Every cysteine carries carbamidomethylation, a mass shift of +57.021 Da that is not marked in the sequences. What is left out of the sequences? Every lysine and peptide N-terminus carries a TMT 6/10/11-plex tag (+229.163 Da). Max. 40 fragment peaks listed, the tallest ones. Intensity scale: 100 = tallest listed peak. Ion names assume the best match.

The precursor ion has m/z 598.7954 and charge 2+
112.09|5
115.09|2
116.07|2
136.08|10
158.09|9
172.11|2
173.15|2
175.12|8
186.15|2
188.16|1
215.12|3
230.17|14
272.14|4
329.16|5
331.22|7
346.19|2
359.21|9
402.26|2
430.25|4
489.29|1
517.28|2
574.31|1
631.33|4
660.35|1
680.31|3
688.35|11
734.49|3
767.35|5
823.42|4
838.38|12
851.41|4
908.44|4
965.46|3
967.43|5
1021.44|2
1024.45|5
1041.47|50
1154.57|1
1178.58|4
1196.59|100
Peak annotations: 175.12 (y1 +R) | 346.19 (y4 +GGG) | 680.31 (y8) | 767.35 (y9 +S) | 838.38 (y10 +A) | 359.21 (b1 +E) | 430.25 (b2 +A) | 517.28 (b3 +S) | 574.31 (b4 +G) | 631.33 (b5 +G) | 688.35 (b6 +G) | 851.41 (b7 +Y) | 908.44 (b8 +G) | 965.46 (b9 +G) | 158.09 (y1-NH3) | 215.12 (y2-NH3) | 272.14 (y3-NH3) | 329.16 (y4-NH3) | 331.22 (a1) | 402.26 (a2) | 489.29 (a3) | 660.35 (a6) | 823.42 (a7) | 1196.59 (prec) | 112.09 (imm(R-NH3)) | 136.08 (imm(Y)) | 230.17 (cleaved tag)
Candidates:
#1 EASGGGYGGGR (99%)
Formula: C46[13C]4H78N15[15N]O18 | Backbone bonds with an ion: 10 of 10 | From protein: Single-stranded DNA-binding protein (ssb, Q0KEL9) | Protein's organism: Cupriavidus necator | Order not shown by the fragments: none

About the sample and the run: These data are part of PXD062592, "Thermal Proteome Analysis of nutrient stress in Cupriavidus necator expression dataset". Organism: Cupriavidus necator H16. Sample conditions: strain: H16; material: cells. The proteins were cleaved with trypsin. The measurements were made on Q Exactive. The software merged each recognised isotope cluster into one peak at charge 1.